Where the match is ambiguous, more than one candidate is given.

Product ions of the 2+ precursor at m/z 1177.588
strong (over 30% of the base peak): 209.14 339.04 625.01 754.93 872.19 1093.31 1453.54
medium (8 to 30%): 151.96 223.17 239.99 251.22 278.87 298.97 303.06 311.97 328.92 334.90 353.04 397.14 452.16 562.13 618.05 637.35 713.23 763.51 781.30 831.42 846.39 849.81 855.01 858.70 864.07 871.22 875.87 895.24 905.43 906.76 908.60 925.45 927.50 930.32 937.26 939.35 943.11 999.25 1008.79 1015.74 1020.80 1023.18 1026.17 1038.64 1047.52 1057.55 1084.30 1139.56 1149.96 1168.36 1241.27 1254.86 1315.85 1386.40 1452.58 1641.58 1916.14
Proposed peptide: (-17.03)-QQVLDFSTPYVYSDAQLIQR [90%]
Modifications: cyclisation to pyroglutamate on the N-terminus
Molecular formula: C107H160N26O34
Calculated mass: 2353.1590 Da
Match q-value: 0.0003
Protein's organism: Cupriavidus necator
Precursor neutral mass: 2353.161 Da
Order taken from the database: Q1-Q2, D5-T8, Y10-V11, S13-I18, Q19-R20
Interpreted peaks: [(339.04, "b3"), (1093.31, "y9"), (452.16, "b4"), (303.06, "y2"), (1452.58, "y12"), (999.25, "b9"), (239.99, "b2"), (1168.36, "parent-H2O 2+"), (930.32, "y8")]

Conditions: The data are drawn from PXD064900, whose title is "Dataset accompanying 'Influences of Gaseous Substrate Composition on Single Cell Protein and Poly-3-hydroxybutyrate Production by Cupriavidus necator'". Sample source (organism): Cupriavidus necator H16. Enzyme: trypsin. MS used: Orbitrap Fusion Lumos. The fragment scans are low resolution (about ±0.5 m/z).